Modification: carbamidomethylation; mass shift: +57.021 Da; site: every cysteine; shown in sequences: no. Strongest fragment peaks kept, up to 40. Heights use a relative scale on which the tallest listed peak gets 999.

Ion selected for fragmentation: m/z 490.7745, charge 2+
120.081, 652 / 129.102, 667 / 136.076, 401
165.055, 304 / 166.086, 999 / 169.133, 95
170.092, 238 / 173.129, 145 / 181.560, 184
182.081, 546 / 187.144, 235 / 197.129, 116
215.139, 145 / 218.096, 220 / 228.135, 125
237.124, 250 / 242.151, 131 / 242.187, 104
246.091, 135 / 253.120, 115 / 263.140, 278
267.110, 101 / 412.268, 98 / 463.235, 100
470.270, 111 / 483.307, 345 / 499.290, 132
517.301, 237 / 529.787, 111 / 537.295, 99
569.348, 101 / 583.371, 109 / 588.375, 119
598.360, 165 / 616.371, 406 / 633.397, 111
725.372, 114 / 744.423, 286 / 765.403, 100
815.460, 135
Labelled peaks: [(120.081, "imm(F)"), (166.086, "y_1"), (237.124, "y_2"), (242.187, "b_2"), (499.290, "b_5-H2O"), (517.301, "b_5"), (588.375, "a_6"), (598.360, "b_6-H2O"), (616.371, "b_6"), (744.423, "b_7"), (815.460, "b_8")]
Rank 1: KLTSSVQAF - high
Mods: none
Formula: C44H73N11O14
Calculated mass: 979.5338 Da
Error: +0.6 ppm
Explained intensity: 38%
Bonds covered: 5 of 8
Protein match: Alpha-catulin (CTNNAL1, Q9UBT7)
Protein positions: 636-644
Measured neutral mass: 979.534 Da

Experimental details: The biological source of the sample is Homo sapiens. The enzyme used for digestion was chymotrypsin. The instrument in this experiment was Orbitrap Eclipse; ions were fragmented by HCD.